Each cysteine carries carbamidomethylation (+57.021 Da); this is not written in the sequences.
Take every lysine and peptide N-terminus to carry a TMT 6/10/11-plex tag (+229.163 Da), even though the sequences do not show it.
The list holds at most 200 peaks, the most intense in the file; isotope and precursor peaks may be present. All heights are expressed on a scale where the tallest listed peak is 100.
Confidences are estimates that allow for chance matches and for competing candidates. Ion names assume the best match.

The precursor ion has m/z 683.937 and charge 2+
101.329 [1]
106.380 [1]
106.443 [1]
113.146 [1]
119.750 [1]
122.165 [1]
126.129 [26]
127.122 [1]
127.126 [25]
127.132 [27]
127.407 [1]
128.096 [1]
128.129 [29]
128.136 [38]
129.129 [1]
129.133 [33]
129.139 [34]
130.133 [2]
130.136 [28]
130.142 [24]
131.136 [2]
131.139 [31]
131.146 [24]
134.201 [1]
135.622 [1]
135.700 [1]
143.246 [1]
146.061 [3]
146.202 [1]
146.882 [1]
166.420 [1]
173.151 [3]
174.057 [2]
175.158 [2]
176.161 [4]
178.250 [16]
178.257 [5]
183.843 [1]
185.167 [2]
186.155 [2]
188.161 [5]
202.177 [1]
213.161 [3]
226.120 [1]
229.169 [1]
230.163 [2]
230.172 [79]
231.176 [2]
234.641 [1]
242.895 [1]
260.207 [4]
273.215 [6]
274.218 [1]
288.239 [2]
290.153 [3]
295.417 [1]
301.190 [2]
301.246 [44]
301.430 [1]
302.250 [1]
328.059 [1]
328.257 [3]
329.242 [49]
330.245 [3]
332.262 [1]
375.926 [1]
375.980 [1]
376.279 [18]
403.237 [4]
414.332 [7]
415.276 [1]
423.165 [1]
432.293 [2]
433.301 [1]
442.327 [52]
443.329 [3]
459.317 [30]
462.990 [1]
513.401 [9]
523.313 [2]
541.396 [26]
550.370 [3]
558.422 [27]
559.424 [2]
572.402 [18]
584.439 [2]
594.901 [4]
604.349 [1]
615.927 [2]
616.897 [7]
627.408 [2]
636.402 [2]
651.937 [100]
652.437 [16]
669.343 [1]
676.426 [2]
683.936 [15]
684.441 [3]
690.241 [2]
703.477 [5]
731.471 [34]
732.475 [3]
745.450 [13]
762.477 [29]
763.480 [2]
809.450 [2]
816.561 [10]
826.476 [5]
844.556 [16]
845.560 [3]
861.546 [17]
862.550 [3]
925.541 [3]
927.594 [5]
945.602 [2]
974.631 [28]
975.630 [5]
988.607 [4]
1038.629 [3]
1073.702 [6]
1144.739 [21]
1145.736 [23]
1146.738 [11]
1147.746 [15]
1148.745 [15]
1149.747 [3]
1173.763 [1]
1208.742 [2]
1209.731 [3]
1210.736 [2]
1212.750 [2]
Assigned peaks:
reporter	126.129
reporter	127.122
reporter	127.126
reporter	127.132
reporter	128.129
reporter	128.136
reporter	129.129
reporter	129.133
reporter	129.139
reporter	130.133
reporter	130.136
reporter	130.142
reporter	131.136
reporter	131.139
reporter	131.146
tag ion	230.172
tag ion isotope	231.176
a1	301.246
a1 isotope	302.250
b1	329.242
b1 isotope	330.245
y1	376.279
int. LVW(+3.99)	403.237
a2	414.332
b2	442.327
b2 isotope	443.329
y2-CH4SO	459.317
a3	513.401
y2	523.313
b3	541.396
y3-CH4SO	572.402
y3	636.402
parent-CH4SO 2+	651.937
parent-CH4SO 2+ isotope	652.437
parent 2+	683.936
parent 2+ isotope	684.441
a4	703.477
b4	731.471
b4 isotope	732.475
y4-CH4SO	762.477
y4-CH4SO isotope	763.480
y4-NH3	809.450
a5	816.561
y4	826.476
b5	844.556
b5 isotope	845.560
y5-CH4SO	861.546
y5-CH4SO isotope	862.550
y5	925.541
b6-CH4SO	927.594
y6-CH4SO	974.631
y6-CH4SO isotope	975.630
y6	1038.629
First choice: VLVW(+3.99)LM(+15.99)K
Est. probability: 90%
Modifications: oxidation to kynurenine on W4 and oxidation on M6 | Formula: C59[13C]8H113N11[15N]2O14S | Calculated mass: 1365.8460 Da | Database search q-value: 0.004 | From protein: HAD superfamily (Subfamily IIIA) phosphatase, TIGR01668 (Dhaf_3538, B8FQ95) | Location: 157-163 | Species: Desulfitobacterium hafniense | Neutral mass: 1365.859 Da | Order not shown by the fragments: none

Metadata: The sample was prepared from Desulfitobacterium hafniense DCB-2. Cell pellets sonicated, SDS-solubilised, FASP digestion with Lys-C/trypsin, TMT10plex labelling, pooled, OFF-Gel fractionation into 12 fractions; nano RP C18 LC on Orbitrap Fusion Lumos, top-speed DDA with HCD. Recorded for this sample: strain: DCB-2; material: cells; extract: OFF-Gel peptide fraction; fraction: 12. Enzyme: trypsin. MS/MS on Orbitrap Fusion Lumos, fragmentation by HCD.